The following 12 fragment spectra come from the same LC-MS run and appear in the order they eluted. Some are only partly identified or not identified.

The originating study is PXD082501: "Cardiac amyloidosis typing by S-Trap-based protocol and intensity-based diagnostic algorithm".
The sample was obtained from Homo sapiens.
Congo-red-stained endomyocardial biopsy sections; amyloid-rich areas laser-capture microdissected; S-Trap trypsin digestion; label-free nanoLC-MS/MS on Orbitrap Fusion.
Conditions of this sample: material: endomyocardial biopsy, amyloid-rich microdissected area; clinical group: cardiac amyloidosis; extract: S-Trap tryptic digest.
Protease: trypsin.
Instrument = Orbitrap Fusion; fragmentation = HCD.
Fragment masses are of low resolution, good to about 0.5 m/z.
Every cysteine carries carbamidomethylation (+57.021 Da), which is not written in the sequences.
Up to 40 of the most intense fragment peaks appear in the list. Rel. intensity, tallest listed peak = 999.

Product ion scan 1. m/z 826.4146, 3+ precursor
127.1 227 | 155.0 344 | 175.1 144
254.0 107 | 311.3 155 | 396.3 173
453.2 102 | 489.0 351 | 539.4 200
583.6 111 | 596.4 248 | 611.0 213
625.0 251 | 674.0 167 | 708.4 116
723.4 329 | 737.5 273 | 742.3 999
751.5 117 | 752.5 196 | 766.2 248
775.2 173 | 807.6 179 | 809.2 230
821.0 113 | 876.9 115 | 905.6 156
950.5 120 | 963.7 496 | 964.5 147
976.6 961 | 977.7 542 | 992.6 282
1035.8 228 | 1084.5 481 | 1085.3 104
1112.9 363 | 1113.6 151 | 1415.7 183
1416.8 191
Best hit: GPVGPSGPP[+15.9949]GKDGTSGHP[+15.9949]GPIGPP[+15.9949]GPR (prob. 60%)
Neutral mass: 2476.222 Da
Marked peaks: 175.1 is y1 +R | 539.4 is y5 | 596.4 is y6 +G | 976.6 is y10 | 489.0 is y10^2 | 1113.6 is y11 +H | 1415.7 is y15 | 708.4 is y15^2 | 766.2 is y16^2 +D | 963.7 is y20^2 | 1035.8 is y22^2 +SG | 1084.5 is y23^2 +P | 723.4 is y23^3 | 1112.9 is y24^2 +G | 775.2 is y25^3 +V | 155.0 is b2 +GP | 611.0 is b14^2 | 751.5 is b17^2 +SGH | 674.0 is b16-H2O^2 | 127.1 is a2 | 311.3 is b4 or y3-H2O | 742.3 is y24^3 or b17-H2O^2 | 977.7 is y10 M+1 | 1416.8 is y15 M+1

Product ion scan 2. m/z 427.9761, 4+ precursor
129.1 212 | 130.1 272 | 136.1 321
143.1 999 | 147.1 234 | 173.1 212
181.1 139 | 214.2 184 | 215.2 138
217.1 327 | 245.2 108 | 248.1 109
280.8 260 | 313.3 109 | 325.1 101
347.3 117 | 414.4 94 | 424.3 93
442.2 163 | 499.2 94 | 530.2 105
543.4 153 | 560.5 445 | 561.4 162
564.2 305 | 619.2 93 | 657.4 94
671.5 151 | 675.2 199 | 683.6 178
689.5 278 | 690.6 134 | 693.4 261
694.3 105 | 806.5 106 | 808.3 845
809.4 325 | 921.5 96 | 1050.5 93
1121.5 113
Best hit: VDEERYDIEAK[+14.0157]VTK (prob. 85%)
Mods: methylation on K11 | Calculated monoisotopic mass: 1707.8679 Da | Backbone bonds with an ion: 9 of 13 | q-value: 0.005 | From protein: Troponin I, cardiac muscle (TNNI3, P19429) | Neutral mass: 1707.875 Da
Marked peaks: 147.1 is y1 +K | 248.1 is y2 +T | 347.3 is y3 +V | 245.2 is y4^2 +K[+14.0157] | 560.5 is y5 +A | 280.8 is y5^2 | 689.5 is y6 +E | 619.2 is y10^2 | 683.6 is y11^2 +E | 499.2 is y12^3 +E | 129.1 is y1-H2O | 130.1 is y1-NH3 | 543.4 is y5-NH3 | 671.5 is y6-H2O | 136.1 is imm(Y) | 561.4 is y5 M+1 | 690.6 is y6 M+1

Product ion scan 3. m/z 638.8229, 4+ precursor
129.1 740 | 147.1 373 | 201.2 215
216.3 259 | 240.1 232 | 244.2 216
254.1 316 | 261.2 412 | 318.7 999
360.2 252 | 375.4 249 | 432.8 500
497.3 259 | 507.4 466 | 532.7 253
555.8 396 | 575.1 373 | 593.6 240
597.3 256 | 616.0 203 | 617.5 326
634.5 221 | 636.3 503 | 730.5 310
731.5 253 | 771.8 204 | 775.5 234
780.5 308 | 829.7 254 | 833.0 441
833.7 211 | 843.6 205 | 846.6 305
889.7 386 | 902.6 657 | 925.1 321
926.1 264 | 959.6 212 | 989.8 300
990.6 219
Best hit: K[+14.0157]VQHELDEAEERADIAESQVNK (prob. 60%); or KVQHE[+14.0157]LDEAEERADIAESQVNK (prob. 10%)
The site of the modification is ambiguous.
Neutral mass: 2551.262 Da
Marked peaks for the leading candidate: 147.1 is y1 +K | 261.2 is y2 +N | 360.2 is y3 +V | 575.1 is y5 +SQ | 616.0 is y11^2 | 780.5 is y14^2 +AEE | 902.6 is y16^2 +DE | 254.1 is b4^2 | 636.3 is b5 +E | 318.7 is b5^2 | 375.4 is b6^2 +L | 432.8 is b7^2 +D | 532.7 is b9^2 +EA | 597.3 is b10^2 +E | 775.5 is b13^2 +ERA | 833.0 is b14^2 +D | 555.8 is b14^3 | 889.7 is b15^2 +I | 593.6 is b15^3 | 925.1 is b16^2 +A | 989.8 is b17^2 +E | 129.1 is y1-H2O | 244.2 is y2-NH3 | 497.3 is b8^2 or y13^3 | 771.8 is y14-NH3^2 or y14-H2O^2 | 634.5 is precursor-H2O^4

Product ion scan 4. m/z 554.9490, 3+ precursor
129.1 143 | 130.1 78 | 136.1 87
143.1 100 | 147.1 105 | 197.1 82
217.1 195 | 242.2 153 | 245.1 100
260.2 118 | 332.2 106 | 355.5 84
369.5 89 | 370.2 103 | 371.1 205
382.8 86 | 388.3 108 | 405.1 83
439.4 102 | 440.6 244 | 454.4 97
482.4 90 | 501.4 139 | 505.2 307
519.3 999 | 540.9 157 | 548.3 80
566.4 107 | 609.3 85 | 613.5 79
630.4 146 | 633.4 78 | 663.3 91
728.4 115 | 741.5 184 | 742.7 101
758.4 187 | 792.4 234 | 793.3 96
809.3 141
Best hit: unidentified
Neutral mass: 1661.825 Da

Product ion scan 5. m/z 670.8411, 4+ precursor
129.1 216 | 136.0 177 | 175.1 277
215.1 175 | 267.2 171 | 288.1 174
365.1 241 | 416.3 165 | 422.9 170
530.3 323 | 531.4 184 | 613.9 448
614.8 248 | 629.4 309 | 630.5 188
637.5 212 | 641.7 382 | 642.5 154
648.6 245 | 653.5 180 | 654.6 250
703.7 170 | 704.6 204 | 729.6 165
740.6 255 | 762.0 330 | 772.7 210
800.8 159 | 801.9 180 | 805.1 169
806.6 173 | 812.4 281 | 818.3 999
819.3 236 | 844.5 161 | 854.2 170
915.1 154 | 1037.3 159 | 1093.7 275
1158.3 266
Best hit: VQHELDEAEERADIAESQVNKLR at M+1 (prob. 90%)
Mods: none | Calculated monoisotopic mass: 2678.3260 Da | Backbone bonds with an ion: 15 of 22 | Neutral mass: 2679.335 Da (M+1 peak)
Marked peaks: 175.1 is y1 +R | 288.1 is y2 +L | 416.3 is y3 +K | 530.3 is y4 +N | 629.4 is y5 +V | 844.5 is y7 +SQ | 422.9 is y7^2 | 915.1 is y16^2 | 653.5 is y17^3 +E | 1037.3 is y18^2 +D | 1093.7 is y19^2 +L | 729.6 is y19^3 | 1158.3 is y20^2 +E | 772.7 is y20^3 | 365.1 is b3 +VQH | 704.6 is b12^2 | 762.0 is b13^2 +D | 854.2 is b15^2 +IA | 641.7 is b17^3 +ES | 818.3 is b14^2 or y21^3

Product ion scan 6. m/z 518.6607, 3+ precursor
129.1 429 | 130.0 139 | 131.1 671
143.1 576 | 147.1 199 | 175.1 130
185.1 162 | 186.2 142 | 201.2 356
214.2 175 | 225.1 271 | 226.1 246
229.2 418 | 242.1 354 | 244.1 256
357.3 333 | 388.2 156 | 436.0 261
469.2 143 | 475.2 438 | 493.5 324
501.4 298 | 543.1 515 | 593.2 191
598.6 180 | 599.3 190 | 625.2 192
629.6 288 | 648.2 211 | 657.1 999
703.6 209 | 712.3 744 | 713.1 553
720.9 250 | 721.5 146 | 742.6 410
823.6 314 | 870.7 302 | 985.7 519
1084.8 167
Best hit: LQDLVDKLQLK[+14.0157]VK (prob. 90%)
Mods: methylation on K11 | Calculated monoisotopic mass: 1552.9552 Da | Backbone bonds with an ion: 11 of 12 | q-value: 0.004 | Neutral mass: 1552.960 Da
Marked peaks: 147.1 is y1 +K | 388.2 is y3 +K[+14.0157]V | 501.4 is y4 +L | 629.6 is y5 +Q | 742.6 is y6 +L | 870.7 is y7 +K | 436.0 is y7^2 | 985.7 is y8 +D | 493.5 is y8^2 | 1084.8 is y9 +V | 543.1 is y9^2 | 599.3 is y10^2 +L | 657.1 is y11^2 +D | 720.9 is y12^2 +Q | 242.1 is b2 +LQ | 357.3 is b3 +D | 129.1 is y1-H2O | 225.1 is b2-NH3 | 214.2 is a2

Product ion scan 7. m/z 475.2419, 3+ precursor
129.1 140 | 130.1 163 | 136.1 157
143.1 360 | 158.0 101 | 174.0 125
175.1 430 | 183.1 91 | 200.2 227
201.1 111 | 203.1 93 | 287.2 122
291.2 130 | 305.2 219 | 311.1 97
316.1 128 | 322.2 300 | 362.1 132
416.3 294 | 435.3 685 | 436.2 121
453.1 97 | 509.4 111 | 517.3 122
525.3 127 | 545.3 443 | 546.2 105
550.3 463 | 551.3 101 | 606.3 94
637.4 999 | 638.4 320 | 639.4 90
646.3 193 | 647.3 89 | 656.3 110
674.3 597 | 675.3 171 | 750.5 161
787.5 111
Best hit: GK[+14.0157]SEEELSDLFR (prob. 85%)
Mods: methylation on K2 | Calculated monoisotopic mass: 1422.6991 Da | Backbone bonds with an ion: 10 of 11 | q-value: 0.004 | From protein: Troponin C, slow skeletal and cardiac muscles (TNNC1, P63316) | Neutral mass: 1422.704 Da
Marked peaks: 175.1 is y1 +R | 322.2 is y2 +F | 435.3 is y3 +L | 550.3 is y4 +D | 637.4 is y5 +S | 750.5 is y6 +L | 200.2 is b2 +GK[+14.0157] | 287.2 is b3 +S | 416.3 is b4 +E | 545.3 is b5 +E | 674.3 is b6 +E | 787.5 is b7 +L | 305.2 is y2-NH3 | 656.3 is b6-H2O | 517.3 is a5 | 436.2 is y3 M+1 | 546.2 is b5 M+1 | 551.3 is y4 M+1 | 638.4 is y5 M+1 | 675.3 is b6 M+1

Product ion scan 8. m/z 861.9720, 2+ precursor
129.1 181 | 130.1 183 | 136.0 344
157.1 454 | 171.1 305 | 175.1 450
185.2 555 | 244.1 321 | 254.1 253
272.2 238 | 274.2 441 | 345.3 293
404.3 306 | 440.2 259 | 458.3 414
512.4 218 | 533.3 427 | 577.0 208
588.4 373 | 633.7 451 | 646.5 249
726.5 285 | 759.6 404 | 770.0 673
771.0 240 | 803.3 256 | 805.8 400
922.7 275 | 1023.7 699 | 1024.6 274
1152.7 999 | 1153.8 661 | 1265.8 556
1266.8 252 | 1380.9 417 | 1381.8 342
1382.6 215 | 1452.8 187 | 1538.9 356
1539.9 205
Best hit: LASADIETYLLEK[+14.0157]SR (prob. 85%)
Mods: methylation on K13 | Calculated monoisotopic mass: 1721.9200 Da | Backbone bonds with an ion: 13 of 14 | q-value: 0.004 | Neutral mass: 1721.929 Da
Marked peaks: 175.1 is y1 +R | 404.3 is y3 +K[+14.0157]S | 533.3 is y4 +E | 646.5 is y5 +L | 759.6 is y6 +L | 922.7 is y7 +Y | 1023.7 is y8 +T | 512.4 is y8^2 | 1152.7 is y9 +E | 577.0 is y9^2 | 1265.8 is y10 +I | 633.7 is y10^2 | 1380.9 is y11 +D | 726.5 is y12^2 +A | 1538.9 is y13 +S | 770.0 is y13^2 | 805.8 is y14^2 +A | 185.2 is b2 +LA | 272.2 is b3 +S | 458.3 is b5 +AD | 254.1 is b3-H2O | 440.2 is b5-H2O | 244.1 is a3 | 157.1 is a2 or y1-H2O | 136.0 is imm(Y) | 1024.6 is y8 M+1 | 1153.8 is y9 M+1 | 1266.8 is y10 M+1 | 1381.8 is y11 M+1 | 1539.9 is y13 M+1

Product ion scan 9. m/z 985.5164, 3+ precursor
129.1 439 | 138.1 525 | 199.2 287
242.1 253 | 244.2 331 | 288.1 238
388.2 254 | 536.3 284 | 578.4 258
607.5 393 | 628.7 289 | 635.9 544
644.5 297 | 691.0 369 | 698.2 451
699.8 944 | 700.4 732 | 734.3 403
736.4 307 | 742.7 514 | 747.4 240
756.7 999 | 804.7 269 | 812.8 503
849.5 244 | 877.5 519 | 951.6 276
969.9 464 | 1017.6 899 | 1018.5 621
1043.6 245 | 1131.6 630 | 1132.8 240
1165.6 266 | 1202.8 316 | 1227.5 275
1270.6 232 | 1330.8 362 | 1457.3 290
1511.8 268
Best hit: no confident match
Neutral mass: 2953.527 Da

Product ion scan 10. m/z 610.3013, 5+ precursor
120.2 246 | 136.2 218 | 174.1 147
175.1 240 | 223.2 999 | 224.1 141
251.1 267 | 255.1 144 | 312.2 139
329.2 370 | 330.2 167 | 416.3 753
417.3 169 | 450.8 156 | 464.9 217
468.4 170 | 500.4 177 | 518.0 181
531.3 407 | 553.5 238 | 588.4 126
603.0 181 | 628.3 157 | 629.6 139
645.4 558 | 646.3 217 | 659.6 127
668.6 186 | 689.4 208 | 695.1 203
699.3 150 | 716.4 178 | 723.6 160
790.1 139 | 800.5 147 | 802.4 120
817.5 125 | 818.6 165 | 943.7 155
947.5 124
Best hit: SYW[+31.9898]KALGISPFHEHAEVVFTANDSGPR (prob. 75%)
Neutral mass: 3046.470 Da
Marked peaks: 175.1 is y1 +R | 329.2 is y3 +GP | 416.3 is y4 +S | 531.3 is y5 +D | 645.4 is y6 +N | 716.4 is y7 +A | 817.5 is y8 +T | 251.1 is b2 +SY | 943.7 is b16^2 | 255.1 is y2-NH3 | 312.2 is y3-NH3 | 628.3 is y6-NH3 | 699.3 is y7-NH3 | 947.5 is y9-NH3 | 223.2 is a2 | 120.2 is imm(F) | 136.2 is imm(Y) | 417.3 is y4 M+1 | 646.3 is y6 M+1

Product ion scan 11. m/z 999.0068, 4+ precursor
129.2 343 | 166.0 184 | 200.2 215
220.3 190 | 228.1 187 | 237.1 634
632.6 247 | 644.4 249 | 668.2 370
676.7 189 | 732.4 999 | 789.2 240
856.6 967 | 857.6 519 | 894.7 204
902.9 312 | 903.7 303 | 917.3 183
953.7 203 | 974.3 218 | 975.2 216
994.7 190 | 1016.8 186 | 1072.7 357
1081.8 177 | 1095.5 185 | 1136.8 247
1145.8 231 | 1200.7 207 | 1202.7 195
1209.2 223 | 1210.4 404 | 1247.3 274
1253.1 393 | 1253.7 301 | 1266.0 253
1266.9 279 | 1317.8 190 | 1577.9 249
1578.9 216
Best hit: VHEEEIRELQAQLQEQQVQVEMDMSKPDLTAALR at M+1 (prob. 55%); or VHEEEIRELQ[+0.9840]AQLQEQQVQVEMDMSKPDLTAALR (prob. 15%); or VHEEEIRELQAQ[+0.9840]LQEQQVQVEMDMSKPDLTAALR (prob. 10%); or VHEEEIR[+0.9840]ELQAQLQEQQVQVEMDMSKPDLTAALR (prob. 5%)
From protein: Desmin (DES, P17661) | Neutral mass: 3991.998 Da (M+1 peak)
Marked peaks for the leading candidate: 644.4 is y6 | 856.6 is y8 +PD | 1202.7 is y11 +MSK | 1317.8 is y12 +D | 1577.9 is y14 +EM | 902.9 is y16^2 +QV | 1016.8 is y18^2 +QV | 1209.2 is y21^2 +QEQ | 1266.0 is y22^2 +L | 1253.1 is y32^3 | 237.1 is b2 +VH | 632.6 is b10^2 | 668.2 is b11^2 +A | 917.3 is b15^2 | 857.6 is y8 M+1 | 1578.9 is y14 M+1

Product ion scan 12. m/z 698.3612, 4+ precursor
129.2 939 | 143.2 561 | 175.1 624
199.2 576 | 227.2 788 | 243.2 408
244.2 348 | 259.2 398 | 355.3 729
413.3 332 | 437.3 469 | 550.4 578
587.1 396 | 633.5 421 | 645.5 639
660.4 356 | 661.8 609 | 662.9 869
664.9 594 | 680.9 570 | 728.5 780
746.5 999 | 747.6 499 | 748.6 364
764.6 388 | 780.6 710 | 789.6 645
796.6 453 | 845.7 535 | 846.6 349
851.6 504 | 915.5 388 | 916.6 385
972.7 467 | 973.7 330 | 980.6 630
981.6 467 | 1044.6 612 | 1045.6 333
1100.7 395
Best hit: IK[+14.0157]IEFTPEQIEEFKEAFM[+15.9949]LFDR (prob. 65%); or IKIE[+14.0157]FTPEQIEEFKEAFM[+15.9949]LFDR (prob. 20%)
The site of the modification is ambiguous.
From protein: Myosin light chain 3 (MYL3, P08590) | Neutral mass: 2789.416 Da
Marked peaks for the leading candidate: 175.1 is y1 +R | 437.3 is y3 +FD | 550.4 is y4 +L | 915.5 is y7 +AFM[+15.9949] | 1044.6 is y8 +E | 789.6 is y12^2 | 645.5 is b5 | 746.5 is b6 +T | 972.7 is b8 +PE | 1100.7 is b9 +Q | 747.6 is b6 M+1 | 973.7 is b8 M+1 | 1045.6 is y8 M+1